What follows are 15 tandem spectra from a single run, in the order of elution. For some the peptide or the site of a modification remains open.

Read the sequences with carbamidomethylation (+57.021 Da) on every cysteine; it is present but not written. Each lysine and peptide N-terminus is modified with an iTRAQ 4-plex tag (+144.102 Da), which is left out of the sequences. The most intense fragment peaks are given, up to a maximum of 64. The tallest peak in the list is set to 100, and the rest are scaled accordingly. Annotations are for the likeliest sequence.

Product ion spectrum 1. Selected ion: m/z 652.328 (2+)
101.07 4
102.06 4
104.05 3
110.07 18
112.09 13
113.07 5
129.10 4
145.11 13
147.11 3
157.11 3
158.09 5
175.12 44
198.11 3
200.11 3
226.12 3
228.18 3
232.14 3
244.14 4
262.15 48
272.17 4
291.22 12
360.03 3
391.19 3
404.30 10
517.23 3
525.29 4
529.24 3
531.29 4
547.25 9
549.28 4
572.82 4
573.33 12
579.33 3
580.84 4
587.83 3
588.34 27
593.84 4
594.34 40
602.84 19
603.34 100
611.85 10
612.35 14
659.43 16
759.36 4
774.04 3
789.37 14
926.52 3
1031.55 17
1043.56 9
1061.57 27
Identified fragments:
mz,ion
175.12,y1
262.15,y2
391.19,y3
659.43,b3
157.11,y1-H2O
158.09,y1-NH3
244.14,y2-H2O
547.25,y5-H3PO4
789.37,y7-H3PO4
1031.55,b7-H3PO4
603.34,prec-H3PO4 2+
102.06,imm E
112.09,imm R-NH3
145.11,whole tag
Assignment: KLES[Phospho]SESR
Match confidence: about even
Alternatives: KLESS[Phospho]ESR [about even]
The site of the modification is ambiguous.

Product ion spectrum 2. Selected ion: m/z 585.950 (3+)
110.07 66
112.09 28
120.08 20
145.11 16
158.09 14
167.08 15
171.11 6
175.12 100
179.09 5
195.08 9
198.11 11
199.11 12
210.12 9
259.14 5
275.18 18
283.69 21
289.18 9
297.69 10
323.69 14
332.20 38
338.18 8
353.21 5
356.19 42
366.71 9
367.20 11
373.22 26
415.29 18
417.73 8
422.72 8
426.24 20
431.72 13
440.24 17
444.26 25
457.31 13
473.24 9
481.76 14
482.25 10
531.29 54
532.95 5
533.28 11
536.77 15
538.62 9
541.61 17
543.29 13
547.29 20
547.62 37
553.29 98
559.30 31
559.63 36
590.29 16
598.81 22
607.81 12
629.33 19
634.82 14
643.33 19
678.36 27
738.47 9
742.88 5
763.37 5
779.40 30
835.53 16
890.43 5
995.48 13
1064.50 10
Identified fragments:
mz,ion
175.12,y1
373.22,y3
444.26,y4
531.29,y5
678.36,y6
779.40,y7
995.48,y9
457.31,b2
297.69,b3 2+
158.09,y1-NH3
259.14,y2-NH3
356.19,y3-NH3
890.43,y8-H2O
1064.50,y10-H3PO4
289.18,b3-NH3 2+
332.20,b4-H3PO4 2+
440.24,b6-H3PO4 2+
607.81,b9-H3PO4 2+
643.33,b10-H3PO4 2+
553.29,prec-H3PO4 3+
171.11,int PT-CO
199.11,int PT
110.07,imm H
112.09,imm R-NH3
120.08,imm F
145.11,whole tag
Assignment: RRHS[Phospho]SETFSAPTR
Match confidence: almost certain
Molecular formula: C67[13C]3H115N25[15N]O25P; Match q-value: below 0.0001; Order taken from the database: R1-R2, S5-E6, P11-T12

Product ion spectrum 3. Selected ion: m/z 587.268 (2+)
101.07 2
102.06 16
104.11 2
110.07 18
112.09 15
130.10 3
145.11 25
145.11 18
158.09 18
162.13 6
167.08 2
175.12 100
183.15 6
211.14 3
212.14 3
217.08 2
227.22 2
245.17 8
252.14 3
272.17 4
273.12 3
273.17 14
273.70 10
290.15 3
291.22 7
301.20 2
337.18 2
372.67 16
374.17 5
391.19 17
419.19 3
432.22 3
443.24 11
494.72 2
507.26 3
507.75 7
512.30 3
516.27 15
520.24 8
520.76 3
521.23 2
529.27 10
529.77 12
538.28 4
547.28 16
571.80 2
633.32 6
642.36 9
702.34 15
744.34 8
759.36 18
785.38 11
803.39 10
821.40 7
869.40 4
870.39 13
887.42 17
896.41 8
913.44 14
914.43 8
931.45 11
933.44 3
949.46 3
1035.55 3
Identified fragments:
mz,ion
175.12,y1
290.15,y2
391.19,y3
520.24,y4
633.32,y5
273.17,b1
158.09,y1-NH3
273.12,y2-NH3
374.17,y3-NH3
702.34,y6-H3PO4
803.39,y7-H3PO4
443.24,b3-H3PO4
245.17,a1
538.28,prec-H3PO4 2+
101.07,imm Q
102.06,imm E
112.09,imm R-NH3
145.11,whole tag
Assignment: QTS[Phospho]IETDR
Match confidence: highly likely
Molecular formula: C41[13C]3H77N13[15N]O21P; Order taken from the database: T2-S3

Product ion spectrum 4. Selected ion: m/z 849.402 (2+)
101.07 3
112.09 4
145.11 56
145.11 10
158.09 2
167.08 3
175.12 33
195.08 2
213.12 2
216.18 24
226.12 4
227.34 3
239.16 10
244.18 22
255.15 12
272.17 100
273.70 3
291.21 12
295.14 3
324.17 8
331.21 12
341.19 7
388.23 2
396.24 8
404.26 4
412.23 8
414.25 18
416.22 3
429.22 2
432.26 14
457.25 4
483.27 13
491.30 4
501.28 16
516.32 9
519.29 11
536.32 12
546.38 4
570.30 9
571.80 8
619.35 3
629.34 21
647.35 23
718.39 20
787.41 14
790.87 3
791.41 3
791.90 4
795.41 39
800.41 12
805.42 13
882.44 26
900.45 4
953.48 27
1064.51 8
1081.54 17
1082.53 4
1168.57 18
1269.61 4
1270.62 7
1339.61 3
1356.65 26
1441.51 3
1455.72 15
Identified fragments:
mz,ion
175.12,y1
272.17,y2
244.18,b1
331.21,b2
432.26,b3
519.29,b4
647.35,b5
718.39,b6
805.42,b7
158.09,y1-NH3
255.15,y2-NH3
341.19,y3-H3PO4
412.23,y4-H3PO4
483.27,y5-H3PO4
570.30,y6-H3PO4
795.41,y8-H3PO4
882.44,y9-H3PO4
953.48,y10-H3PO4
1081.54,y11-H3PO4
1168.57,y12-H3PO4
1269.61,y13-H3PO4
1356.65,y14-H3PO4
414.25,b3-H2O
501.28,b4-H2O
629.34,b5-H2O
787.41,b7-H2O
216.18,a1
404.26,a3
491.30,a4
619.35,a5
800.41,prec-H3PO4 2+
226.12,int PQ
101.07,imm Q
112.09,imm R-NH3
145.11,whole tag
Assignment: VSTSQASPQSAAS[Phospho]PR
Match confidence: almost certain
Molecular formula: C63[13C]3H113N21[15N]O28P; Order taken from the database: P8-S13

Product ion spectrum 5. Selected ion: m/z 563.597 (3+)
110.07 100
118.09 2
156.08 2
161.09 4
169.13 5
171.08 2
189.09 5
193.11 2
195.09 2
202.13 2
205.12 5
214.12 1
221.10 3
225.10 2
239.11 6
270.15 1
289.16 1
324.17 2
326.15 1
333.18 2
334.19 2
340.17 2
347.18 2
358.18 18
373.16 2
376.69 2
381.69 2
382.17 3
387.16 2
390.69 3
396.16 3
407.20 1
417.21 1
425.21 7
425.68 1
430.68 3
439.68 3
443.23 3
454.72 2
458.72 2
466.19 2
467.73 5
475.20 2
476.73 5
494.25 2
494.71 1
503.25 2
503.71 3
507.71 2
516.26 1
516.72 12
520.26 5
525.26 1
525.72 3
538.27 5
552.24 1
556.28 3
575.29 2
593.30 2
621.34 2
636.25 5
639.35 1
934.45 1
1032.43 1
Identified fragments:
mz,ion
118.09,y1
205.12,y2
443.23,y4
639.35,y6
202.13,b1
289.16,b2
396.16,b6 2+
439.68,b7 2+
475.20,b8 2+
525.72,b9 2+
425.21,y4-H2O
621.34,y6-H2O
358.18,b3-H3PO4
556.28,b5-H3PO4
636.25,b5-H2O
347.18,b6-H3PO4 2+
387.16,b6-H2O 2+
390.69,b7-H3PO4 2+
430.68,b7-H2O 2+
466.19,b8-H2O 2+
1032.43,b9-H2O
476.73,b9-H3PO4 2+
516.72,b9-H2O 2+
525.26,b10-H3PO4 2+
161.09,int TS-CO
171.08,int TS-H2O
189.09,int TS
221.10,int TH-H2O
225.10,int HS
239.11,int TH
270.15,int ATP
326.15,int THS
334.19,int PVH
110.07,imm H
Assignment: GSS[Phospho]PTHSATPVHTSV
Match confidence: highly likely
Molecular formula: C65[13C]3H110N20[15N]O27P; Order taken from the database: S3-H6, P10-V11, H12-T13

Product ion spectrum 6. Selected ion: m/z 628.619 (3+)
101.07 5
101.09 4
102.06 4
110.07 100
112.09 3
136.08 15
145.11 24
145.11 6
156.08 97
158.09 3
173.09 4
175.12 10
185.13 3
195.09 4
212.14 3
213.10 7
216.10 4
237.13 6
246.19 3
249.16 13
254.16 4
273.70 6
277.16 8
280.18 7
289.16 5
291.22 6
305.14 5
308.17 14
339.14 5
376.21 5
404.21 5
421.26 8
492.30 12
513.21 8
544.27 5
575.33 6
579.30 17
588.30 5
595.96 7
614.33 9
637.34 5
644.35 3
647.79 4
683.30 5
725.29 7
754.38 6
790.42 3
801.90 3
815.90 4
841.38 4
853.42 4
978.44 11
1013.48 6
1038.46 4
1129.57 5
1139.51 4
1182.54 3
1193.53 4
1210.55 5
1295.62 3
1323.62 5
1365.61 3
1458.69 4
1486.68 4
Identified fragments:
mz,ion
156.08,y1
213.10,y2
308.17,b1
421.26,b2
492.30,b3
637.34,b10 2+
195.09,y2-H2O
339.14,y4-H3PO4
513.21,y6-H3PO4
725.29,y8-H3PO4
978.44,y10-H3PO4
1193.53,y12-H3PO4
647.79,y13-H3PO4 2+
1365.61,y14-H3PO4
575.33,b4-H2O
790.42,b6-H2O
815.90,b15-H3PO4 2+
280.18,a1
595.96,prec-H3PO4 3+
173.09,int AT
185.13,int LA
216.10,int SQ
254.16,int PR
101.07,imm Q
110.07,imm H
112.09,imm R-NH3
136.08,imm Y
145.11,whole tag
Assignment: YLATSQPRPDSSGS[Phospho]GH
Match confidence: about even
Alternatives: YLATSQPRPDSS[Phospho]GSGH [less likely]; YLATSQPRPDS[Phospho]SGSGH [less likely]
The site of the modification is ambiguous.

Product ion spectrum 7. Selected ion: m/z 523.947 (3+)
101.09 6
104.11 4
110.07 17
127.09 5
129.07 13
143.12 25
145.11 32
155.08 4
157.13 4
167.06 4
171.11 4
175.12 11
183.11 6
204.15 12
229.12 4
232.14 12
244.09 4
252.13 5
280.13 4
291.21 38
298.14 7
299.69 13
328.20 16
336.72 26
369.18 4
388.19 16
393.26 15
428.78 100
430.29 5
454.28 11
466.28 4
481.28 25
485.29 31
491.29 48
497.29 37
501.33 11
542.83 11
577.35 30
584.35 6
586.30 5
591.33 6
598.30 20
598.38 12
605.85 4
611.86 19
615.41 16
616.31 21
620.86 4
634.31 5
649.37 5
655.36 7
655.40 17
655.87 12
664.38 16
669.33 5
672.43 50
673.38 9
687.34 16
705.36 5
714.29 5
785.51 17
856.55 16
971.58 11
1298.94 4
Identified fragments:
mz,ion
291.21,y1
615.41,y4
672.43,y5
336.72,y5 2+
785.51,y6
393.26,y6 2+
856.55,y7
428.78,y7 2+
971.58,y8
542.83,y9 2+
232.14,b1
714.29,b5
430.29,y2-NH3
501.33,y3-NH3
598.38,y4-NH3
299.69,y4-NH3 2+
655.40,y5-NH3
328.20,y5-NH3 2+
577.35,y10-H3PO4 2+
620.86,y11-H3PO4 2+
388.19,b3-H3PO4
616.31,b5-H3PO4
687.34,b6-H3PO4
204.15,a1
491.29,prec-H3PO4 3+
127.09,int GP-CO
143.12,int LG-CO
155.08,int GP
171.11,int LG
229.12,int LD
145.11,whole tag
Assignment: SSS[Phospho]LDALGPARK
Match confidence: more likely than not
Alternatives: SS[Phospho]SLDALGPARK [less likely]
The site of the modification is ambiguous.

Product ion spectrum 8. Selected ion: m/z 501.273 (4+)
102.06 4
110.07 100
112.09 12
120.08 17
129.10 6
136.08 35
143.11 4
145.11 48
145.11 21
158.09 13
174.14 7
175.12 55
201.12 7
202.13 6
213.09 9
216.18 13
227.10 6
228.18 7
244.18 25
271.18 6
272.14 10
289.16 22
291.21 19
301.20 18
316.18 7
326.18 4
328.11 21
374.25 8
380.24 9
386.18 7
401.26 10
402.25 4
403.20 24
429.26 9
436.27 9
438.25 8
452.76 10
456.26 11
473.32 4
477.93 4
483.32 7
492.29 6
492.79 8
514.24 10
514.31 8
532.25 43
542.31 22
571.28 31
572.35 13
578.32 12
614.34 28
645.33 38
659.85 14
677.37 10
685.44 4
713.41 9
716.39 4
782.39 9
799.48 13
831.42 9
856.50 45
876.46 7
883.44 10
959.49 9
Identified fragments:
mz,ion
175.12,y1
289.16,y2
403.20,y3
532.25,y4
645.33,y5
782.39,y6
883.44,y7
578.32,y8 2+
659.85,y9 2+
716.39,y10 2+
477.93,y10 3+
831.42,y12 2+
244.18,b1
456.26,b3
571.28,b4
158.09,y1-NH3
272.14,y2-NH3
386.18,y3-NH3
514.24,y4-H2O
438.25,b3-H2O
216.18,a1
213.09,int PD
328.11,int PDD
374.25,int KT
436.27,int YK
876.46,int PDDIYK
102.06,imm E
110.07,imm H
112.09,imm R-NH3
136.08,imm Y
145.11,whole tag
Assignment: VPDDIYKTHLENNR
Match confidence: almost certain
Molecular formula: C82[13C]6H140N24[15N]2O27; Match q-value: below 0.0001; Order taken from the database: none

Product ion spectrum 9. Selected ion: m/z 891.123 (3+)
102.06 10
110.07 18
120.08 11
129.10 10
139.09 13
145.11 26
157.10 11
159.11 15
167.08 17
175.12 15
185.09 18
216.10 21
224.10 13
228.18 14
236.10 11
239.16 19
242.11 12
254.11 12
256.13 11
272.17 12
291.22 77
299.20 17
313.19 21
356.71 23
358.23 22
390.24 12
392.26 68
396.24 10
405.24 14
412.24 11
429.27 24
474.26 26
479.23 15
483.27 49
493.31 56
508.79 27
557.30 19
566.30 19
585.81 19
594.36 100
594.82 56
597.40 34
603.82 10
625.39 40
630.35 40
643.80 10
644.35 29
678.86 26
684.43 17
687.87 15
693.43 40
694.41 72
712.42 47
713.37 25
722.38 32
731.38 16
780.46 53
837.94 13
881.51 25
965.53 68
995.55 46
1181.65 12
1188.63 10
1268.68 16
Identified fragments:
mz,ion
291.22,y1
392.26,y2
493.31,y3
594.36,y4
693.43,y5
780.46,y6
881.51,y7
995.55,y8
1181.65,y10
1268.68,y11
358.23,b2
429.27,b3
625.39,b5
712.42,b6
356.71,b6 2+
405.24,b7 2+
412.24,b3-NH3
694.41,b6-H2O
396.24,b7-H2O 2+
965.53,b9-H3PO4
483.27,b9-H3PO4 2+
603.82,b12-H3PO4 2+
643.80,b12-H2O 2+
597.40,a5
684.43,a6
129.10,int GV-CO
157.10,int GV
167.08,int SP-H2O
185.09,int SP
216.10,int NT
224.10,int PSG-H2O
242.11,int PSG
145.11,whole tag
Assignment: GRAPVSPSS[Phospho]PSGVSSVNTSVTTTK
Match confidence: highly likely
Alternatives: GRAPVSPS[Phospho]SPSGVSSVNTSVTTTK [less likely]
The site of the modification is ambiguous.
Molecular formula: C103[13C]6H188N31[15N]2O42P; Order taken from the database: G1-R2, P4-V5, S8-V13, S15-V16

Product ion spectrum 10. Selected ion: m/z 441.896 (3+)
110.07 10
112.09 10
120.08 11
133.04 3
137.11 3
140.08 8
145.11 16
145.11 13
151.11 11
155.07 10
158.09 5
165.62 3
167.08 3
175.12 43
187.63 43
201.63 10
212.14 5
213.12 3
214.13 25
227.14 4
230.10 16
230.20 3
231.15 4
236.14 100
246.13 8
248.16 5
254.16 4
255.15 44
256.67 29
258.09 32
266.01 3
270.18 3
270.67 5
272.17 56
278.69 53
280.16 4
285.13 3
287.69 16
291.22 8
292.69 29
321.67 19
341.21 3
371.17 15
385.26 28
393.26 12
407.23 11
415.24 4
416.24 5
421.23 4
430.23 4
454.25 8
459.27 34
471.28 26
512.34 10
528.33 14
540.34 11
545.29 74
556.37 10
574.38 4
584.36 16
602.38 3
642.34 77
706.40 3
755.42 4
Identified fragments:
mz,ion
175.12,y1
272.17,y2
385.26,y3
545.29,y4
642.34,y5
321.67,y5 2+
755.42,y6
151.11,b1 2+
201.63,b2 2+
285.13,b3 2+
158.09,y1-NH3
254.16,y2-H2O
255.15,y2-NH3
471.28,b3-H3PO4
236.14,b3-H3PO4 2+
584.36,b4-H3PO4
292.69,b4-H3PO4 2+
341.21,b5-H3PO4 2+
421.23,b6-H3PO4 2+
230.10,int PC-CO
258.09,int PC
371.17,int LPC
112.09,imm R-NH3
133.04,imm C(cam)
145.11,whole tag
Assignment: RTS[Phospho]LPCIPR
Match confidence: highly likely
Alternatives: RT[Phospho]SLPCIPR [less likely]
The site of the modification is ambiguous.
Molecular formula: C50[13C]3H95N17[15N]O17PS; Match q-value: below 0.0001; Order taken from the database: none

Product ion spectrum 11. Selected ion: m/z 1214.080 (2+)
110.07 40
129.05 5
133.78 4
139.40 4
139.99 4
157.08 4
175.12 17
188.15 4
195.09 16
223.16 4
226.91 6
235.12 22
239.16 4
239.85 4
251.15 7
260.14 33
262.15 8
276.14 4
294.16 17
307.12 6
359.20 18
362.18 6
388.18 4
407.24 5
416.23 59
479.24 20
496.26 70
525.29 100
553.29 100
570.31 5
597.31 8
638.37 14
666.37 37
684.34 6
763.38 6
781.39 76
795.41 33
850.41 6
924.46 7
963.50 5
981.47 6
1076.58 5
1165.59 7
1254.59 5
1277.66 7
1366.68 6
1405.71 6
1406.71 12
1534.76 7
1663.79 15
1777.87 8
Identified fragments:
mz,ion
175.12,y1
262.15,y2
496.26,y4
597.31,y5
684.34,y6
781.39,y7
260.14,b1
359.20,b2
416.23,b3
553.29,b4
666.37,b5
795.41,b6
924.46,b7
981.47,b8
1366.68,b13
479.24,y4-NH3
763.38,y7-H2O
850.41,y8-H3PO4
963.50,y9-H3PO4
1076.58,y10-H3PO4
1277.66,y13-H3PO4
1405.71,y15-H3PO4
1534.76,y16-H3PO4
1663.79,y17-H3PO4
525.29,a4
638.37,a5
195.09,int GH
223.16,int HL-CO
235.12,int PH
251.15,int HL
294.16,int VGH
407.24,int VGHL
110.07,imm H
Assignment: DVGHLEEGASGGLLS[Phospho]PSTPHSR
Match confidence: almost certain
Molecular formula: C96[13C]3H160N30[15N]O38P; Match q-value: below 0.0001; Order taken from the database: A9-L13, L14-S15, P19-H20

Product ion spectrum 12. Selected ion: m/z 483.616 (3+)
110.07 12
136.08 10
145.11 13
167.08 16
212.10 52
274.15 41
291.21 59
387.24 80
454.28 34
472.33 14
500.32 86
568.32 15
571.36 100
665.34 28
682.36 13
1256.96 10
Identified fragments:
mz,ion
291.21,y1
454.28,y2
568.32,y3
682.36,y4
274.15,b1
387.24,b2
500.32,b3
571.36,b4
665.34,y4-NH3
472.33,a3
212.10,int PN
136.08,imm Y
145.11,whole tag
Assignment: ELLAVPNNYK
Match confidence: almost certain
Molecular formula: C61[13C]6H109N15[15N]2O18; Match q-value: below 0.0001; Order taken from the database: V5-P6

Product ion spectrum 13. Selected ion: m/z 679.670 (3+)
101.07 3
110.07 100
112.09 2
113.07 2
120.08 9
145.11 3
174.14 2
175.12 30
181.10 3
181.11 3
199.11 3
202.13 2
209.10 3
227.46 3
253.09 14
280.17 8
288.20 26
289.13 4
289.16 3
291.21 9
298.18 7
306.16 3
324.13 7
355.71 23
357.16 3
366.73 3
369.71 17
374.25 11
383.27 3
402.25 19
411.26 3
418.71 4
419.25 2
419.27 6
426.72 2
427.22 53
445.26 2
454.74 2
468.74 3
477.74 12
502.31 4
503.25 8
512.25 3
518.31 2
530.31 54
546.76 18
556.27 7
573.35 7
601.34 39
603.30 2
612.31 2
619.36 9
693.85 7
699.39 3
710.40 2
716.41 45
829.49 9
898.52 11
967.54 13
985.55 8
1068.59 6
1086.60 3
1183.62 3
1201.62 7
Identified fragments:
mz,ion
175.12,y1
306.16,y2
419.25,y3
518.31,y4
619.36,y5
716.41,y6
829.49,y7
202.13,b1
289.16,b2
402.25,b3
530.31,b4
601.34,b5
369.71,b6 2+
427.22,b7 2+
477.74,b8 2+
289.13,y2-NH3
699.39,y6-NH3
898.52,y8-H3PO4
985.55,y9-H3PO4
1086.60,y10-H3PO4
1201.62,y11-H3PO4
418.71,b7-NH3 2+
468.74,b8-H2O 2+
512.25,b9-H2O 2+
612.31,b11-H3PO4 2+
174.14,a1
374.25,a3
502.31,a4
573.35,a5
181.10,int PT-H2O
181.11,int AH-CO
199.11,int PT
209.10,int AH
253.09,int HD
280.17,int PTV-H2O
298.18,int PTV
324.13,int AHD
411.26,int LPTV
101.07,imm Q
110.07,imm H
112.09,imm R-NH3
145.11,whole tag
Assignment: GSLQAHDTSS[Phospho]LPTVIMR
Match confidence: about even
Alternatives: GSLQAHDTS[Phospho]SLPTVIMR [about even]; GSLQAHDT[Phospho]SSLPTVIMR [less likely]
The site of the modification is ambiguous.

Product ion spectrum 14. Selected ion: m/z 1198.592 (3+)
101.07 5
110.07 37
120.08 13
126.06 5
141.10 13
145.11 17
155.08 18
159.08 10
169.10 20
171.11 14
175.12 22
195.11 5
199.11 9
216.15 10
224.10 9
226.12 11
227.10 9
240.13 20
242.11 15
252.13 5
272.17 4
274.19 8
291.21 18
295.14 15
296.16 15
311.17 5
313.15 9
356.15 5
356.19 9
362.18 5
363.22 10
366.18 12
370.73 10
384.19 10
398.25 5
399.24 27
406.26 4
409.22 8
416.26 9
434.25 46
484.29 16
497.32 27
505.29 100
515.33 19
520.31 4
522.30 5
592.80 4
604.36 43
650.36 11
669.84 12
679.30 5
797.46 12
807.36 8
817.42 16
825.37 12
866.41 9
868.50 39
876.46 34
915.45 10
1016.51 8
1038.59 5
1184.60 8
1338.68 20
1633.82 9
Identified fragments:
mz,ion
175.12,y1
409.22,y3
522.30,y4
650.36,y5
876.46,y7
866.41,y16 2+
216.15,b1
363.22,b2
434.25,b3
505.29,b4
604.36,b5
1038.59,b9
817.42,b15 2+
1016.51,y9-H3PO4
1184.60,y11-H3PO4
592.80,y11-H3PO4 2+
1338.68,y13-H3PO4
669.84,y13-H3PO4 2+
406.26,a3
141.10,int PA-CO
155.08,int PG
159.08,int SA
169.10,int PA
171.11,int AV
195.11,int PP
199.11,int PT
226.12,int QP
227.10,int PE
240.13,int PAA
252.13,int PGP
296.16,int PPT
101.07,imm Q
110.07,imm H
120.08,imm F
145.11,whole tag
Assignment: AFAAVPTVHPPENSATQPPTPGPAAS[Phospho]PEQLSFR
Match confidence: almost certain
Molecular formula: C155[13C]3H242N42[15N]O51P; Order taken from the database: P6-H9, P10-A15, T16-Q17, P18-S26, P27-E28, S31-F32

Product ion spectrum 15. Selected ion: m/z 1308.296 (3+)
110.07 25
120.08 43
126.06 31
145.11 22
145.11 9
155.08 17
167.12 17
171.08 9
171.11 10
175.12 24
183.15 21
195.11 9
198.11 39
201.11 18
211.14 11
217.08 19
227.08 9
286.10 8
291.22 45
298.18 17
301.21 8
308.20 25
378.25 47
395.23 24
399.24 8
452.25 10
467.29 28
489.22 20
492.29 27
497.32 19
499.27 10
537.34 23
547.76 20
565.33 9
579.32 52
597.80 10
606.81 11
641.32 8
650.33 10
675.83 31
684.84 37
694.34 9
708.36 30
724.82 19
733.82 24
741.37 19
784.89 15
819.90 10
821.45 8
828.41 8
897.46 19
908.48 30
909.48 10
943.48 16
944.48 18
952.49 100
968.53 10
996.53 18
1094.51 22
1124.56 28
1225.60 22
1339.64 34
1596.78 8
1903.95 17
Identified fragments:
mz,ion
291.22,y1
378.25,y2
492.29,y3
579.32,y4
708.36,y5
821.45,y6
908.48,y7
1124.56,y9
1225.60,y10
1339.64,y11
1596.78,y14
952.49,y17 2+
301.21,b1
1094.51,b8
547.76,b8 2+
943.48,y17-H2O 2+
467.29,b3-H3PO4
298.18,b4-H3PO4 2+
897.46,b7-H3PO4
489.22,b7-H2O 2+
996.53,b8-H3PO4
606.81,b10-H3PO4 2+
650.33,b11-H3PO4 2+
733.82,b12-H2O 2+
167.12,int PP-CO
171.11,int GI
183.15,int PL-CO
195.11,int PP
211.14,int PL
217.08,int SE
308.20,int PPL
395.23,int PPLS
452.25,int PPLSG
565.33,int PPLSGI
120.08,imm F
145.11,whole tag
Assignment: RPS[Phospho]QSSQVSESSLSSFTPPLSGINTSESLESNSK
Match confidence: highly likely
Alternatives: RPSQSS[Phospho]QVSESSLSSFTPPLSGINTSESLESNSK [less likely]; RPSQS[Phospho]SQVSESSLSSFTPPLSGINTSESLESNSK [less likely]
The site of the modification is ambiguous.
Molecular formula: C155[13C]6H265N44[15N]2O65P; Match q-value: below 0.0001; Order taken from the database: P2-V8, S9-T17, P18-L20, S21-I23, S26-E27

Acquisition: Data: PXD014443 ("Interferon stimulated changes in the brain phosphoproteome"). The analysed material came from Mus musculus. Sample details: material: primary astrocytes; extract: singly phosphorylated peptides; fraction: 2. The proteins underwent trypsin digestion. Source instrument: Q Exactive.